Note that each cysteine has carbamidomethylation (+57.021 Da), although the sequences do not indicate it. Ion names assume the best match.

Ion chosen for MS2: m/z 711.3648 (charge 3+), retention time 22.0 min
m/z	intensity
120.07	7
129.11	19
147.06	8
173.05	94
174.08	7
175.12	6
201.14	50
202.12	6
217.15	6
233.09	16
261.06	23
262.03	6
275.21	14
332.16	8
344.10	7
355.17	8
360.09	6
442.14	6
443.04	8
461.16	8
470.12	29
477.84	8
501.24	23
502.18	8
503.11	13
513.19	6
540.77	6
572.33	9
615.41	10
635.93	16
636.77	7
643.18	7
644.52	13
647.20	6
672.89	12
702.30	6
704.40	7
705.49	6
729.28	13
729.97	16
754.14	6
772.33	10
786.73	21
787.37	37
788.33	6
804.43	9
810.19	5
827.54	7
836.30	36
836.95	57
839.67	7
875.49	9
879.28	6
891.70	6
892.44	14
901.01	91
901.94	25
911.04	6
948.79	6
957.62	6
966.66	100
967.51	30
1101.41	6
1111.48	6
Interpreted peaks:
ion	m/z
y1 +K	147.06
y2 +K	275.21
y4 +PE	501.24
y5 +A	572.33
y6 +A	643.18
y7 +E	772.33
y11 2+	615.41
y12 2+ +D	672.89
y13 2+ +L	729.28
y14 2+ +D	787.37
y15 2+ +V	836.30
y16 2+ +E	901.01
y17 2+ +M	966.66
b2 +SL	201.14
b3 +M	332.16
b4 +E	461.16
y1-H2O	129.11
a2	173.05
a8	875.49
y16-NH3 2+ or y16-H2O 2+	892.44
y4 M+1	502.18
Top hit: SLMEVDLDESIKEAAPEKK
Assignment confidence: almost certain
Next best: none
Mods: none; Intensity explained: 56%; Protein: Replication factor C subunit 1 (Gnf1, P35600); Protein positions: 128-146; Stretches of unproven order: S1-L2, E9-K12, P16-E17

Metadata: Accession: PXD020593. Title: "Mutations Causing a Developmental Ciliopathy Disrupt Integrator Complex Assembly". The study's record names Drosophila melanogaster and Homo sapiens. Proteolysis was carried out with trypsin. Instrument of acquisition: Orbitrap Fusion. Fragments were measured at unit resolution, so match them within 0.5 m/z.